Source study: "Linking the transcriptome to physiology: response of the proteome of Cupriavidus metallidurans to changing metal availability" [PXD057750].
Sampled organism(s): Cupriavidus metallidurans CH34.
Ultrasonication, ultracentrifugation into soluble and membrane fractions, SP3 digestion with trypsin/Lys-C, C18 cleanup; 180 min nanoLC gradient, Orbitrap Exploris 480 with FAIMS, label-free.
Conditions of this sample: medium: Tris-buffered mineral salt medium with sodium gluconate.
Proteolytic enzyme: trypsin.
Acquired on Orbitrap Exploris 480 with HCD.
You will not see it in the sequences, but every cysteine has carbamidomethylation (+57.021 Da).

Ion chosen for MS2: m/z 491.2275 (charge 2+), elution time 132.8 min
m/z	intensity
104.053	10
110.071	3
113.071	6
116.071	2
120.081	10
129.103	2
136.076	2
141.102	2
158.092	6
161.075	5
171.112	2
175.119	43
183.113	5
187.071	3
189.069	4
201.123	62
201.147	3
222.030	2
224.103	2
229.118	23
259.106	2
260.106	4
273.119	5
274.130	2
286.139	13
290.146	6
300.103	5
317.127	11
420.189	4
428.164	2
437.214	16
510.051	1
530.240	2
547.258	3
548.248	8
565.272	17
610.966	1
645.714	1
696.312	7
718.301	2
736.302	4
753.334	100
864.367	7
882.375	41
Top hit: VEGMQFDR
Confidence in the match: 99%
Matched intensity: 89%
Backbone bonds with an ion: 7 of 7
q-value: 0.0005
Taxon: Cupriavidus metallidurans
Specificity: one end was not made by the enzyme
Order not shown by the fragments: none
Fragment matches:
immonium M: 104.05
immonium F: 120.08
y1-NH3: 158.09
internal GM-CO: 161.08
y1: 175.12
internal EG: 187.07
internal GM: 189.07
a2: 201.12
b2: 229.12
internal MQ: 260.11
y2-NH3: 273.12
b3: 286.14
y2: 290.15
internal GMQ: 317.13
y3-NH3: 420.19
y3: 437.21
y4-H2O: 547.26
y4-NH3: 548.25
y4: 565.27
y5: 696.31
y6-NH3: 736.30
y6: 753.33
y7-H2O: 864.37
y7: 882.38